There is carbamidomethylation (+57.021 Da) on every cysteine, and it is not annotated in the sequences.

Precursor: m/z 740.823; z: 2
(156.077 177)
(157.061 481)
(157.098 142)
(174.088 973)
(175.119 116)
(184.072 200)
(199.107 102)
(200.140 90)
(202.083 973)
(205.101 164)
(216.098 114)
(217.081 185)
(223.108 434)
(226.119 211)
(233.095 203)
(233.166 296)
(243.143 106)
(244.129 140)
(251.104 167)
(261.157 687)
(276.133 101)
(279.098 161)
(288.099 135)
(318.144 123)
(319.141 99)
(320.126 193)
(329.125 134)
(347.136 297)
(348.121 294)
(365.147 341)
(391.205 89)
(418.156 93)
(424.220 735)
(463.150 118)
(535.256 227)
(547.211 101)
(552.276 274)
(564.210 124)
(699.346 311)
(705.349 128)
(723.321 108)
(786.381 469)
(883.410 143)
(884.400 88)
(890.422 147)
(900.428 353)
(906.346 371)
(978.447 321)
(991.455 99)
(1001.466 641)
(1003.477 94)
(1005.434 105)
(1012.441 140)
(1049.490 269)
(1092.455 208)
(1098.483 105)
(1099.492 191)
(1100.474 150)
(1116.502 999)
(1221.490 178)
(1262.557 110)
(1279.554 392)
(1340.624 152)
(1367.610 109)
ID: NSYDTNSFQYNK
P(correct): 0.99
Modified residues: none
Molecular formula: C64H89N17O24
Calculated mass: 1479.6266 Da
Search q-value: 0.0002
Precursor neutral mass: 1479.631 Da
Order not fixed by the main ion series: N1-S2, N11-K12
Identified fragments: 1116.502 (y9) | 174.088 (a2) | 202.083 (b2) | 424.220 (y3) | 261.157 (y2) | 1001.466 (y8) | 786.381 (y6) | 223.108 (SY-CO internal) | 1279.554 (y10) | 900.428 (y7) | 365.147 (b3) | 699.346 (y5) | 347.136 (b3-H2O) | 348.121 (b3-NH3) | 552.276 (y4) | 535.256 (y4-NH3) | 233.095 (SY-H2O internal) | 184.072 (b2-H2O) | 217.081 (DT internal) | 251.104 (SY internal) | 279.098 (YD internal) | 883.410 (y7-NH3) | 244.129 (y2-NH3) | 463.150 (b4-NH3) | 216.098 (TN internal) | 1262.557 (y10-NH3) | 1098.483 (y9-H2O) | 276.133 (FQ internal) | 418.156 (DTNS internal)

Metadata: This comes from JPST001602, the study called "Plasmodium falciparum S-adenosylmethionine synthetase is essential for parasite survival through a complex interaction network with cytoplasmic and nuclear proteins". Experimental condition: organism: Plasmodium falciparum; strain: NF54; extract: streptavidin pull-down of biotinylated proteins; method: nanoLC-MS/MS Orbitrap Exploris 480 DDA positive mode. Digestion: trypsin. Fragmentation type: HCD.